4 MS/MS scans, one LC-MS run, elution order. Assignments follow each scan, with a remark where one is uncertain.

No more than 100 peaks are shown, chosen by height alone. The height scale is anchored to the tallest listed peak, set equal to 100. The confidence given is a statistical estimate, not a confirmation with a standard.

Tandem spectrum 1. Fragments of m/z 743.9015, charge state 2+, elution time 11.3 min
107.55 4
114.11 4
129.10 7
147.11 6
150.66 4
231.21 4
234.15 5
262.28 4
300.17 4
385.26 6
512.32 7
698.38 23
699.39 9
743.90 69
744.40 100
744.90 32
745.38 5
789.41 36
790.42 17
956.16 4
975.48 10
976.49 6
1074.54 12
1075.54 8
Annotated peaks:
129.10,y1-H2O
147.11,y1
234.15,y2
300.17,b3
512.32,b5
698.38,b7
743.90,parent^2
744.40,parent^2+i
744.90,parent^2+2i
789.41,y8
790.42,y8+i
975.48,y10
976.49,y10+i
1074.54,y11
1075.54,y11+i
Match: KGNIVADPQTGATSK
P(correct): 0.90
Share of listed intensity explained: 89% | Cleavages seen: 6 of 14 | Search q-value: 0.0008

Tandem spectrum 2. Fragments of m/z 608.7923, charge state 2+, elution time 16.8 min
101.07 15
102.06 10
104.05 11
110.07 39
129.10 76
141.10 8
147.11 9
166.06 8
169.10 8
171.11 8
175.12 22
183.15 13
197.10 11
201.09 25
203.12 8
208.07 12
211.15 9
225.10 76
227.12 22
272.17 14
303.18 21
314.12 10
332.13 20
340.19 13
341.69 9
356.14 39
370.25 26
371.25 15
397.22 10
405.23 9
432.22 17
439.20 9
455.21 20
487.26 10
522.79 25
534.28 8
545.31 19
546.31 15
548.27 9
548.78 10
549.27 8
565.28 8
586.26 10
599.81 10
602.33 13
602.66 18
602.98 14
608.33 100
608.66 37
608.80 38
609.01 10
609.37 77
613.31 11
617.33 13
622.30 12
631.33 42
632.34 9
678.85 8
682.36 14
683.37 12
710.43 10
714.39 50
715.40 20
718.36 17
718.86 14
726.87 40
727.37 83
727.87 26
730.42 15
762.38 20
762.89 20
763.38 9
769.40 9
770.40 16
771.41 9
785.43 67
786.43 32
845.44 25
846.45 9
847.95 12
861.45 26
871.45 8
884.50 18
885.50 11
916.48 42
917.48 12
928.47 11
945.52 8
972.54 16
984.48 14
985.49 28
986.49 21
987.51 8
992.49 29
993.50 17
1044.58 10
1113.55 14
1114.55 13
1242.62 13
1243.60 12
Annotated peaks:
104.05,Imm-M
110.07,Imm-H
197.10,a2
225.10,b2
227.12,y2
356.14,b3
397.22,y4
405.23,int PHGI
439.20,b8^2
455.21,b4
534.28,y5
565.28,y10^2
586.26,b5
631.33,y6
632.34,y6+i
762.38,y7
763.38,y7+i
861.45,y8
992.49,y9
993.50,y9+i
Match: SHMVMPHGIHA
P(correct): 0.99
Share of listed intensity explained: 21% | Cleavages seen: 9 of 10 | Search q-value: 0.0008

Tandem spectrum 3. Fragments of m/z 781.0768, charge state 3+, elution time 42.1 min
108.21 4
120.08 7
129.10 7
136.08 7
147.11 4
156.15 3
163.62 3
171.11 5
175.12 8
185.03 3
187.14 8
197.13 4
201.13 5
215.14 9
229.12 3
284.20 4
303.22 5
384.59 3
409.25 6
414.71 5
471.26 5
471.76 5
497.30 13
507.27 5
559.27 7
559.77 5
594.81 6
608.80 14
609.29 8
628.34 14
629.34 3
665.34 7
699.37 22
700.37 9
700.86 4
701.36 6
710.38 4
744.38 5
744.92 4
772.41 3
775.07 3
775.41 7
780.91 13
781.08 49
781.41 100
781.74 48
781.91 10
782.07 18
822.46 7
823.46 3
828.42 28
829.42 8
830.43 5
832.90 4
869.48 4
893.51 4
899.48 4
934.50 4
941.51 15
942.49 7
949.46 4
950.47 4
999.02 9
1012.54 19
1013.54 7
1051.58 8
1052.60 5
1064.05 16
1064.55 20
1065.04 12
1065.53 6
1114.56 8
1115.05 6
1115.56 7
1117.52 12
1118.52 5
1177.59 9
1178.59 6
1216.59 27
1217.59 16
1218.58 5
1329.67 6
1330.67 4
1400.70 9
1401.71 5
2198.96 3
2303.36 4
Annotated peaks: none
Match: unknown

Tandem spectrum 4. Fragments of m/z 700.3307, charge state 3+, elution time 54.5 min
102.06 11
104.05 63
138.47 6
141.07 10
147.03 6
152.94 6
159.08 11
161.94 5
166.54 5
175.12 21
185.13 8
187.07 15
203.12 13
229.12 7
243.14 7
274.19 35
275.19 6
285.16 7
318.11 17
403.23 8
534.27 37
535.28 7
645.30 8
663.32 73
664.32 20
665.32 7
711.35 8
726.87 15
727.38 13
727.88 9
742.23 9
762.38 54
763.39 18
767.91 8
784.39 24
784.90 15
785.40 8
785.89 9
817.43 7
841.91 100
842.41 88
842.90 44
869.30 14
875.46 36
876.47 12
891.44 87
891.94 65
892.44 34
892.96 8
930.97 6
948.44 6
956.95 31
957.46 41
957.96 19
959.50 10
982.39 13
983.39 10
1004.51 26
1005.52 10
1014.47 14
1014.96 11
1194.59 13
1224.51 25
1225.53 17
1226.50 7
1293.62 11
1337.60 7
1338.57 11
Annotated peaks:
102.06,Imm-E
104.05,Imm-M
159.08,a2
175.12,y1
187.07,b2
229.12,int VE
243.14,int LE
274.19,y2
275.19,y2+i
318.11,b3
403.23,y3
534.27,y4
535.28,y4+i
645.30,y5-H2O
663.32,y5
664.32,y5+i
665.32,y5+2i
726.87,y12^2
727.38,y12^2+i
762.38,y6
763.39,y6+i
784.39,y13^2
841.91,y14^2
842.41,y14^2+i
842.90,y14^2+2i
869.30,b8
875.46,y7
876.47,y7+i
891.44,y15^2
891.94,y15^2+i
892.44,y15^2+2i
948.44,y16-NH3^2
956.95,y16^2
957.46,y16^2+i
957.96,y16^2+2i
982.39,b9
983.39,b9+i
1004.51,y8
1005.52,y8+i
1014.47,y17^2
1224.51,b11
1225.53,b11+i
1337.60,b12
Match: ADMVDDAELLELVEMEVR with a sodium ion in place of a proton (+21.982 Da) (unlocalised)
P(correct): 0.90

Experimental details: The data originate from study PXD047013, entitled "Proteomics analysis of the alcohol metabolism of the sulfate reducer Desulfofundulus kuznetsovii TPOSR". This one is from Desulfofundulus sp. TPOSR. Sample conditions: strain: TPOSR (DSM 110707); genome: GCF_011393055.1; material: cells; treatment: lactate (20 mM) as electron donor; time: mid-exponential phase. enzyme=trypsin. Setup: Orbitrap Exploris 480, HCD.